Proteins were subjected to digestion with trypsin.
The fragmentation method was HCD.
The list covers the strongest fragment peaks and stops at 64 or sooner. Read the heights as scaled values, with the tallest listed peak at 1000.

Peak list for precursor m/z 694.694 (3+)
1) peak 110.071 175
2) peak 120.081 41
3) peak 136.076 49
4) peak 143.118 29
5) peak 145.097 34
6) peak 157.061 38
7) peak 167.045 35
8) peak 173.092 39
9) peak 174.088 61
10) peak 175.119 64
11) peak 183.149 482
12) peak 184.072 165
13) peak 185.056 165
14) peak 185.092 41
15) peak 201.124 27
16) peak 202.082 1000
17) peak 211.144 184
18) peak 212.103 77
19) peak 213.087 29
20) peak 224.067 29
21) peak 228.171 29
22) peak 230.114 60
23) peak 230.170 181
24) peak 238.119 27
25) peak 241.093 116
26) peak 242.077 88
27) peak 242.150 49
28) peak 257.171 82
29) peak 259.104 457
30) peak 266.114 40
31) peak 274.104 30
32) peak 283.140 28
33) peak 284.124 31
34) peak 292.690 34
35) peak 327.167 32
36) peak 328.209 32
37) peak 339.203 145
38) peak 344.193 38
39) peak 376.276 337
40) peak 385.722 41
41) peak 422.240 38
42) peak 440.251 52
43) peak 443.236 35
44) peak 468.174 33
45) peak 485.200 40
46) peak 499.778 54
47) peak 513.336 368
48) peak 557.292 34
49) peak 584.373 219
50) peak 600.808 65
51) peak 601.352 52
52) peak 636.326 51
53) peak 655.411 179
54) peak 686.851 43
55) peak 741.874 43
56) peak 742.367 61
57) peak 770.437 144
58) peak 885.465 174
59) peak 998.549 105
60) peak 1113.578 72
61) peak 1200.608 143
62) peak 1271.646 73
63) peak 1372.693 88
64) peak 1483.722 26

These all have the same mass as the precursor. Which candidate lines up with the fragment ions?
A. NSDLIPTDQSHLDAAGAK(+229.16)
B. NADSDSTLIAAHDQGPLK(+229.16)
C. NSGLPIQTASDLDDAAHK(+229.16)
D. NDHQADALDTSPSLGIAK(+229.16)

Choose C, NSGLPIQTASDLDDAAHK(+229.16).

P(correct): 0.99
Interpreted peaks:
ion	m/z
imm. H	110.071
internal TA-CO	145.097
internal TA	173.092
a(2)	174.088
internal LP-CO	183.149
b(2)-H2O	184.072
b(2)-NH3	185.056
b(2)	202.082
internal LP	211.144
internal QT-H2O	212.103
internal QT	230.114
tag ion	230.170
b(3)-H2O	241.093
b(3)-NH3	242.077
internal IQ	242.150
y(2)++	257.171
b(3)	259.104
internal ASD	274.104
y(3)++	292.690
y(4)++	328.209
internal PIQ	339.203
y(1)	376.276
y(5)++	385.722
internal PIQT	440.251
y(6)++	443.236
y(7)++	499.778
y(2)	513.336
y(8)++	557.292
y(3)	584.373
y(9)++	600.808
y(10)++	636.326
y(4)	655.411
y(11)++	686.851
y(12)-H2O++	741.874
y(12)-NH3++	742.367
y(5)	770.437
y(6)	885.465
y(7)	998.549
y(8)	1113.578
y(9)	1200.608
y(10)	1271.646
y(11)	1372.693
y(12)-NH3	1483.722